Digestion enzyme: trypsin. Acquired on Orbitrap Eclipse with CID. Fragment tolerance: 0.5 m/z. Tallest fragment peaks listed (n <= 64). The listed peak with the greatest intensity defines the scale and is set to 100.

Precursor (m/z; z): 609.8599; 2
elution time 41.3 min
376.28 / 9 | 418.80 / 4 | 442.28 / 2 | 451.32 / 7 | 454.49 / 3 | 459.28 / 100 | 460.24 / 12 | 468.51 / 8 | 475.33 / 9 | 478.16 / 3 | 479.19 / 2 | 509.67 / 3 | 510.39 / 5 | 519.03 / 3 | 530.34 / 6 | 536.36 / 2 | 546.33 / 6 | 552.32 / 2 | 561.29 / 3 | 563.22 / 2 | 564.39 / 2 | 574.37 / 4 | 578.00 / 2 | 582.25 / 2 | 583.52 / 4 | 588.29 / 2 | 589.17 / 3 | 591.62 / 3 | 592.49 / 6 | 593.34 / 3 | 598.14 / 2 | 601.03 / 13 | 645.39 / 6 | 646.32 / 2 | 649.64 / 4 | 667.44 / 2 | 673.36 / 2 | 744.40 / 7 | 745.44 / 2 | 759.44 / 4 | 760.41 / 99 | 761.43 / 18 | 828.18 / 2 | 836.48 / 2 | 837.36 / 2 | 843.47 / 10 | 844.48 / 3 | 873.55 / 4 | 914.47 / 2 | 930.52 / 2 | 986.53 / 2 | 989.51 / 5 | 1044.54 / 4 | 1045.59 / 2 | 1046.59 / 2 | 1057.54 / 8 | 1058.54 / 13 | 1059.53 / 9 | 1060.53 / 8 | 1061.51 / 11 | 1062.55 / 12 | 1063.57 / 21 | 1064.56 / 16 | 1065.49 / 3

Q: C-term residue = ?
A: Arginine, symbol R.

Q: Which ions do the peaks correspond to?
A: 459.28 [y4], 574.37 [y5], 673.36 [y6], 744.40 [y7], 843.47 [y8], 376.28 [b1], 475.33 [b2], 546.33 [b3], 645.39 [b4], 760.41 [b5], 873.55 [b6], 930.52 [b7], 1044.54 [b8], 442.28 [y4-NH3], 601.03 [prec-H2O++], 460.24 [y4 isotope], 646.32 [b4 isotope], 745.44 [y7 isotope], 761.43 [b5 isotope], 844.48 [y8 isotope], 1045.59 [b8 isotope]

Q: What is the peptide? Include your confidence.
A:
1) (tmtpro)-AVAVDLGNR, probability 99%

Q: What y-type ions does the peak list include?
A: y4, y5, y6, y7 and y8.

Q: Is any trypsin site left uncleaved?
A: There are none.

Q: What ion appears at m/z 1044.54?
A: Ion b8 is the peak at m/z 1044.54: the first 8 residues (AVAVDLGN), charge 1+.